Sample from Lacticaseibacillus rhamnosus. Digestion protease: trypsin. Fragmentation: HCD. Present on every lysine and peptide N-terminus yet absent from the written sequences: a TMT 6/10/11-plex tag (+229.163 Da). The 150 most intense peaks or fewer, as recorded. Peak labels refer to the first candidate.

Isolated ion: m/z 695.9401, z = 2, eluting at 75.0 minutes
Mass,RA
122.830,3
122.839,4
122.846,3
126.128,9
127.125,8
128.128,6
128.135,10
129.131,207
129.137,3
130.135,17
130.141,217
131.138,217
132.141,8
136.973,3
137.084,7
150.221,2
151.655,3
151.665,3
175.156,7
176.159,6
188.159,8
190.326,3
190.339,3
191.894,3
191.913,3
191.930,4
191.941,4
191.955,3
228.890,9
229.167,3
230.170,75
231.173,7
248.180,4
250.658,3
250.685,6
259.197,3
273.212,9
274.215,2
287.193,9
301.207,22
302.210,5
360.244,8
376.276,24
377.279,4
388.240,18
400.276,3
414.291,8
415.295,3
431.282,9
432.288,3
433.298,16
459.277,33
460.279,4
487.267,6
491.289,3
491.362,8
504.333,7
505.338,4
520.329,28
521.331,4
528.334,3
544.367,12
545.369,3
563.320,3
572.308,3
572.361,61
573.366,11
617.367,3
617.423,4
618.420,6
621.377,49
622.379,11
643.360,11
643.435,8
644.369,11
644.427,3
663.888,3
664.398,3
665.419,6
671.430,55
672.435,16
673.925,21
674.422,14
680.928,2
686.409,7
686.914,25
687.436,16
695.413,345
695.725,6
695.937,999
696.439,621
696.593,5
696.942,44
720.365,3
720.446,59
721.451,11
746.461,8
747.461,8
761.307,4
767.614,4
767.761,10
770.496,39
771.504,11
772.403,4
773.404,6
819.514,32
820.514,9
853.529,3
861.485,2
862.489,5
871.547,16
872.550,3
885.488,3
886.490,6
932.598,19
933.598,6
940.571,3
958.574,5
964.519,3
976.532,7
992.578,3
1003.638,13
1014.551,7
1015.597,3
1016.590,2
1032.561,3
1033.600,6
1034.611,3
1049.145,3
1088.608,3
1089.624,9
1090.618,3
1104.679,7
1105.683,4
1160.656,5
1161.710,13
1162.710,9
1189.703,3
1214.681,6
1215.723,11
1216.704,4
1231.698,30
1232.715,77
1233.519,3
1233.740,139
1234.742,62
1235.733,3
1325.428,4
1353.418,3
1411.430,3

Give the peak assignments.
reporter ion	126.128
reporter ion	127.125
reporter ion	128.128
reporter ion	128.135
reporter ion	129.131
reporter ion	129.137
reporter ion	130.135
reporter ion	130.141
reporter ion	131.138
reporter ion isotope	132.141
whole tag	230.170
whole tag isotope	231.173
a1+	259.197
b1+	287.193
a2+	360.244
y1+	376.276
y1+ isotope	377.279
b2+	388.240
a3+	431.282
a3+ isotope	432.288
y2+	433.298
b3+	459.277
b3+ isotope	460.279
y3+	520.329
y3+ isotope	521.331
a4+	544.367
a4+ isotope	545.369
b4+	572.361
b4+ isotope	573.366
y4+	621.377
y4+ isotope	622.379
a5+	643.435
b5+	671.430
b5+ isotope	672.435
parent++	695.937
parent++ isotope	696.439
parent++ 2nd isotope	696.942
y5+	720.446
y5+ isotope	721.451
b6+	770.496
b6+ isotope	771.504
y6+	819.514
y6+ isotope	820.514
b7-H2O+	853.529
b7+	871.547
b7+ isotope	872.550
y7+	932.598
y7+ isotope	933.598
b8-H2O+	940.571
b8+	958.574
y8+	1003.638
b9+	1015.597
y9+	1104.679
y9+ isotope	1105.683

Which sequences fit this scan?
1) GTALVVTSGK | very high, 99%

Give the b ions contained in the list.
b1, b2, b3, b4, b5, b6, b7, b8 and b9.

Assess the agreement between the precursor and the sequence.
+4.3 ppm, based on a calculated m/z of 695.9371.

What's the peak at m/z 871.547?
m/z 871.547 represents b7+, namely the first 7 residues (GTALVVT), charge 1+.

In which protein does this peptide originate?
Septum site-determining protein MinD (minD, A0AAP8LWZ1), residues 2 to 11.